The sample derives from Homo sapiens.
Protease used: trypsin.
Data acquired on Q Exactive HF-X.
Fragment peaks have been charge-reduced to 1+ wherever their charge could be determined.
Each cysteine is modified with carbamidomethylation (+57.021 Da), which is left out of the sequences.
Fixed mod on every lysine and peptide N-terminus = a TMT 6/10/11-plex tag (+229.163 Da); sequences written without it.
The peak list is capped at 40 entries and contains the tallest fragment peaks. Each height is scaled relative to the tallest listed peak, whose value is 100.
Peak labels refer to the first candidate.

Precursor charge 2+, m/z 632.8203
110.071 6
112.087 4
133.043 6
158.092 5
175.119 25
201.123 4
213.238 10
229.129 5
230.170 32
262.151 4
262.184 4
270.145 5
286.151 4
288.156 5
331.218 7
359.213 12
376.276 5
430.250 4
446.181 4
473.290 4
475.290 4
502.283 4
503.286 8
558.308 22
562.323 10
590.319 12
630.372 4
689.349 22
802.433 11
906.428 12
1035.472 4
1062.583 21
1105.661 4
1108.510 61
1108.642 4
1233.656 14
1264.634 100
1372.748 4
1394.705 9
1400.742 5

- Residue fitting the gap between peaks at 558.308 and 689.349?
  The interval measures 131.041 and matches methionine (M), residue mass 131.040.

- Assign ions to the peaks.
  y1 = 175.12, y7 = 906.43, b1 = 359.21, b2 = 430.25, b3 = 558.31, b4 = 689.35, b5 = 802.43, y1-NH3 = 158.09, y2-NH3 = 286.15, y3-NH3 = 446.18, a1 = 331.22, parent = 1264.63, immonium R-NH3 = 112.09, immonium C(cam) = 133.04, tag ion = 230.17

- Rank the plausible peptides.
  EAQMLCQR
Confidence in the match: firm

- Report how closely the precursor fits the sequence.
  That is an error of -0.5 ppm, since the calculated m/z is 632.8206.

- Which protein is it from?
  Tetratricopeptide repeat protein 39A (TTC39A, Q5SRH9), residues 87 to 94.

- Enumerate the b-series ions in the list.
  b1, b2, b3, b4 and b5.